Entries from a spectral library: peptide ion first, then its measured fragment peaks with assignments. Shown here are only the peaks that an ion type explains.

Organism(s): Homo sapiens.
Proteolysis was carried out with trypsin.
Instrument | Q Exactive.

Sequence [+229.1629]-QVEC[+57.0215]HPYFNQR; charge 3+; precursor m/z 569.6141
102.055=5% immonium E
110.071=100% immonium H
120.081=8% immonium F
133.043=13% immonium C(cam)
136.076=9% immonium Y
158.093=4% y1-NH3
175.119=15% y1
230.170=23% whole tag
233.129=25% internal-PY-CO
243.109=5% internal-NQ
261.123=15% internal-PY
283.144=5% internal-YF-CO
286.151=7% y2-NH3
303.178=4% y2
311.139=3% internal-YF
330.234=14% a1
358.229=54% b1
400.194=7% y3-NH3
408.192=5% internal-PYF
417.220=8% y3
429.303=10% a2
457.297=37% b2
558.345=15% a3
564.289=27% y4
586.340=63% b3
718.375=36% a4
727.352=38% y5
746.371=30% b4
807.380=6% y6-NH3
824.405=59% y6
855.435=11% a5
883.429=6% b5
Confidence in the match: confident

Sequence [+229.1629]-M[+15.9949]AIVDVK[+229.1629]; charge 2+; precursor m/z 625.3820
230.170=100% whole tag
376.276=52% y1
377.205=9% b1
384.244=31% b2-CH4SO
448.243=9% b2
475.344=80% y2
497.328=37% b3-CH4SO
590.371=30% y3
596.396=19% b4-CH4SO
689.439=25% y4
711.424=68% b5-CH4SO
775.424=6% b5
802.524=15% y5
810.490=14% b6-CH4SO
873.560=23% y6
Confidence in the match: confident

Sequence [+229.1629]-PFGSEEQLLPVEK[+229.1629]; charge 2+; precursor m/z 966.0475
169.134=5% internal-PV-CO
197.129=7% internal-PV
230.170=95% whole tag
376.276=35% y1
446.297=21% a2
474.292=12% b2
505.319=24% y2
531.313=15% b3
590.350=10% a4
618.346=15% b4
701.440=71% y4
719.392=14% a5
747.388=32% b5
814.524=13% y5
848.437=12% a6
876.432=46% b6
927.609=5% y6
976.495=31% a7
986.476=6% b7-H2O
1004.489=100% b7
1089.581=15% a8
1117.574=43% b8
1230.659=22% b9
Confidence in the match: confident